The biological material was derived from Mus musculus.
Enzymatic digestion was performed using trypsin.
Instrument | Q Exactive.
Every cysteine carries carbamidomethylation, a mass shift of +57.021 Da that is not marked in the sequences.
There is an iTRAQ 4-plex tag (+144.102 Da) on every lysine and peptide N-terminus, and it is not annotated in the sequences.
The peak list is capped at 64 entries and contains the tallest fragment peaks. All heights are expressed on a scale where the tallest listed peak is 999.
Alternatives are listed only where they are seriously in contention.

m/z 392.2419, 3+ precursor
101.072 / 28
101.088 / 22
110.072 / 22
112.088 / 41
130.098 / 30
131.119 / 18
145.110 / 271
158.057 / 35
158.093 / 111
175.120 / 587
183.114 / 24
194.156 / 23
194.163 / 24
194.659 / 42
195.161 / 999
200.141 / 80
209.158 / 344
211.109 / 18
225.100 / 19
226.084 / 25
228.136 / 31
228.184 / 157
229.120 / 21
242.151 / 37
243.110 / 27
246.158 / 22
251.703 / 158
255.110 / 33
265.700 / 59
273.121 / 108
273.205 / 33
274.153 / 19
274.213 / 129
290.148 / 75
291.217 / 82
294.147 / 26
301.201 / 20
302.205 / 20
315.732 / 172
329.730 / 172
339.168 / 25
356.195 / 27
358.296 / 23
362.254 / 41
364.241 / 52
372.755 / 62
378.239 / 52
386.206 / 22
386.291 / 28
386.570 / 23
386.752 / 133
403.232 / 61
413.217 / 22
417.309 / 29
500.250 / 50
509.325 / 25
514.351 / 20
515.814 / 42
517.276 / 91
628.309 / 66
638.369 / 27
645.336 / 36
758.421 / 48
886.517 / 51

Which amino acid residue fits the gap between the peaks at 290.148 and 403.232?
Spacing 113.084 -> leucine or isoleucine (L/I), residue mass 113.084.

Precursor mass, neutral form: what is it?
1173.704 Da, where the mass equals 3 times (m/z − 1.00728).

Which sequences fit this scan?
KLQNLDR
Confidence: 99%

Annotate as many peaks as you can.
m/z 175.120: y1
m/z 209.158: b1²⁺
m/z 145.110: intact tag
m/z 329.730: b3²⁺
m/z 386.752: b4²⁺
m/z 158.093: y1-NH3
m/z 273.121: y2-NH3
m/z 517.276: y4
m/z 290.148: y2
m/z 628.309: y5-NH3
m/z 403.232: y3
m/z 265.700: b2²⁺
m/z 378.239: b4-NH3²⁺
m/z 500.250: y4-NH3
m/z 758.421: y6
m/z 112.088: immonium R-NH3
m/z 645.336: y5
m/z 417.309: b1
m/z 101.072: immonium Q
m/z 356.195: int. LQN
m/z 386.570: precursor-NH3³⁺
m/z 386.206: y3-NH3

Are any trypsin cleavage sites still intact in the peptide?
1, after K1.

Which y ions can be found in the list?
y1, y2, y3, y4, y5 and y6.

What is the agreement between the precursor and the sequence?
Computed m/z 392.2431, giving -2.9 ppm error.